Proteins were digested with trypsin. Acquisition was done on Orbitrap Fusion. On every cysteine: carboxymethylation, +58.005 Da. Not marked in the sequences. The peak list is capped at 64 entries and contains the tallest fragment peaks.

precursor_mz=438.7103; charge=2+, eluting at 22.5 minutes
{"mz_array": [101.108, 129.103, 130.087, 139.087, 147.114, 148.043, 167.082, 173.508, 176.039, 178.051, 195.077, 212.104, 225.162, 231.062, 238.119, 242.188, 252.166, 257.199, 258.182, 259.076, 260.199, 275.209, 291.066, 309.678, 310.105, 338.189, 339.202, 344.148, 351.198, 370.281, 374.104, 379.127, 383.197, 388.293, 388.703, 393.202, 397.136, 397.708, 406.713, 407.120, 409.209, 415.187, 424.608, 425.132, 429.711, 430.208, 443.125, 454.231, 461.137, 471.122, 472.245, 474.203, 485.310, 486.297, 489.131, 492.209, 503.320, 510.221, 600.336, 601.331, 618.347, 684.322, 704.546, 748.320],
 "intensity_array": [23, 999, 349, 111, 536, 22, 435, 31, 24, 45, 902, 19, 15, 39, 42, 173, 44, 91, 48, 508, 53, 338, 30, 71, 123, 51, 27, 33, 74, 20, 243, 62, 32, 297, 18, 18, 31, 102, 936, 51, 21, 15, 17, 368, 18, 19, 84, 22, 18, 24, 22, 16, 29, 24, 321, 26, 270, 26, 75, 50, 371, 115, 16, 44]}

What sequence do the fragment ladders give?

The 2+ precursor ion, m/z 438.7103, has neutral mass 875.406 Da.

Reading the y ions from the C-terminus, with water plus a proton (19.018) as the start:
y1 147.114: +128.096 = K
y2 275.209: +128.095 = K
y3 388.293: +113.084 = L/I
y4 503.320: +115.027 = D
y5 618.347: +115.027 = D
End of the y ladder to MH+: 258.07 = a gap (could be C(+58.01) + P, or E + E, in either order)

b ladder, read from the N-terminal end, beginning with a proton (1.007):
b2 259.076: +258.069 = a gap (could be C(+58.01) + P, or E + E, in either order)
b3 374.104: +115.028 = D
b4 489.131: +115.027 = D
Final b -> MH+ less water: 369.27 = a stretch that the mass alone does not identify

From these steps alone: <258.069>DDLKK. Any L could be I.

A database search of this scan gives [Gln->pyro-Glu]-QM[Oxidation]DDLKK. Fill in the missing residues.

Gap 258.069 -> [Gln->pyro-Glu]-QM[Oxidation] (258.067)
Peptide mass: 875.406 Da (calculated).

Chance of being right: 99%
Matched peaks: 129.103 [y1-H2O]; 406.713 [precursor-CH4SO^2]; 195.077 [b2-CH4SO]; 147.114 [y1]; 259.076 [b2]; 618.347 [y5]; 425.132 [b4-CH4SO]; 130.087 [y1-NH3]; 275.209 [y2]; 489.131 [b4]; 388.293 [y3]; 503.320 [y4]; 374.104 [b3]; 310.105 [b3-CH4SO]; 257.199 [y2-H2O]; 600.336 [y5-H2O]; 351.198 [y6-CH4SO^2]; 309.678 [y5^2]; 258.182 [y2-NH3]; 252.166 [y4^2]; 344.148 [internal DDL]; 383.197 [y6^2]; 485.310 [y4-H2O]; 486.297 [y4-NH3]; 471.122 [b4-H2O]; 101.108 [imm(K)]; 472.245 [internal DDLK]; 370.281 [y3-H2O]; 461.137 [a4]; 429.711 [precursor-H2O^2]